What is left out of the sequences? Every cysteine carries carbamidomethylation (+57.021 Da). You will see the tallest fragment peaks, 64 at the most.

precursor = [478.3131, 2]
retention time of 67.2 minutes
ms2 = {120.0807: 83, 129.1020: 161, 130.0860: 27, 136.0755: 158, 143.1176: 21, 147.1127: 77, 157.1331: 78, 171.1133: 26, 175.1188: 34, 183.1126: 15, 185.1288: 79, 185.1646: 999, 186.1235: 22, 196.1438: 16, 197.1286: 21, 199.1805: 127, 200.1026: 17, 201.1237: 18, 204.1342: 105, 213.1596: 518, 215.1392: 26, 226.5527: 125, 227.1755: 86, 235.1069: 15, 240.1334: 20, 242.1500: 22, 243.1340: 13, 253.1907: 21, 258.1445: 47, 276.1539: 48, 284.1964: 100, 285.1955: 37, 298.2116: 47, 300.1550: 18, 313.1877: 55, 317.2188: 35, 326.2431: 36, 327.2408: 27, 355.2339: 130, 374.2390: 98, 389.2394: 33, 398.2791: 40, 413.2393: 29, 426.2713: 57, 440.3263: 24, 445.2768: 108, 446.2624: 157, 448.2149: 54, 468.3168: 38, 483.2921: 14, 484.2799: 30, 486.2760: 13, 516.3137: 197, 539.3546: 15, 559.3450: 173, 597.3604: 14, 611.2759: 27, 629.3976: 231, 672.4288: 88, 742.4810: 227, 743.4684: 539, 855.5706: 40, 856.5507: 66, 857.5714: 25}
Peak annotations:
y1-18	129.1020
y1-17	130.0860
int. IG-28	143.1176
y1	147.1127
int. IA-28	157.1331
int. IG	171.1133
int. IA	185.1288
a2	185.1646
int. II-28	199.1805
b2	213.1596
int. LE-28	215.1392
int. II	227.1755
int. LE	243.1340
y2-18	258.1445
y2	276.1539
b3	284.1964
int. IAI	298.2116
int. GLE	300.1550
int. AIIG	355.2339
y3	389.2394
int. IGLE	413.2393
y4	446.2624
y5	559.3450
y6	672.4288
y7	743.4684
y8	856.5507
ID: VIAIIGLEK
Certainty: secure
Modified residues: none
Calculated monoisotopic mass: 954.6114 Da
Backbone bonds with an ion: 8 of 8
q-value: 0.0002
Source protein: Uncharacterized protein (Ferpe_0543, H9UAY8)
Position in protein: 25-33
Precursor neutral mass: 954.612 Da
Order taken from the database: none
Likely also present: VLILAAGLGK [z=2] - y2 204.1342, y3 317.2188, b3 326.2431, y4 374.2390, y5 445.2768, y6 516.3137, y7 629.3976, y8 742.4810, y9 855.5706

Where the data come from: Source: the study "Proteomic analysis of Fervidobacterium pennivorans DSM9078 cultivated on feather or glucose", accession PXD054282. The sample was taken from Fervidobacterium pennivorans DSM 9078. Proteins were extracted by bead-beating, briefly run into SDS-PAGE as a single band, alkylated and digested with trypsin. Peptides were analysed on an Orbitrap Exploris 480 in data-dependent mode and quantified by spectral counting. Digestion of the proteins employed trypsin. The data come from Orbitrap Exploris 480.